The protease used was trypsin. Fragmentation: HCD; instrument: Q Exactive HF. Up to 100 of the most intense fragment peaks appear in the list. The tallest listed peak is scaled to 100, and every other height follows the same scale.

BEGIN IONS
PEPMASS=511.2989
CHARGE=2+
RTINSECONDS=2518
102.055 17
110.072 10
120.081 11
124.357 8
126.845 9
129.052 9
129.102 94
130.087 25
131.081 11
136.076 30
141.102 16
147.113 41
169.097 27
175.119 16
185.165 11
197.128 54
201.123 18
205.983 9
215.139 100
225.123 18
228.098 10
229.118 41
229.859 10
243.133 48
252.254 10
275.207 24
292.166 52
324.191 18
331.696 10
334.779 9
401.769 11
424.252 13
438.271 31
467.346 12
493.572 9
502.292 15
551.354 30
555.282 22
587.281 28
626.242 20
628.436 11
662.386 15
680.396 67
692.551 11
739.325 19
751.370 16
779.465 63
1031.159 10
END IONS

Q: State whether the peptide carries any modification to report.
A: Nope.

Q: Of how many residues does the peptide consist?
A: 8 residues.

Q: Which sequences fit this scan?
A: ELVEIYKK
Confidence: confident
Alternatives: n/a

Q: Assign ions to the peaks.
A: 102.055 = a1, 129.102 = y1-H2O, 130.087 = y1-NH3, 136.076 = imm(Y), 147.113 = y1, 201.123 = int(VE-CO), 215.139 = a2, 225.123 = b2-H2O, 229.118 = int(VE), 243.133 = b2, 275.207 = y2, 292.166 = int(YK), 324.191 = b3-H2O, 331.696 = y5-H2O^2+, 438.271 = y3, 502.292 = precursor-H2O^2+, 551.354 = y4, 662.386 = y5-H2O, 680.396 = y5, 779.465 = y6

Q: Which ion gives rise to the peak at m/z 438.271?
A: At m/z 438.271: y3, corresponding to the last 3 residues (YKK), charge 1+.

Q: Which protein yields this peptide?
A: MAR-binding filament-like protein 1 (MFP1, Q9LW85, Arabidopsis thaliana), residues 544 to 551 (shared; other genes: 3).

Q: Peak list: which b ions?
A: b2.

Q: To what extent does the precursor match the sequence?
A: Against the calculated m/z of 511.3001, the error is -2.2 ppm.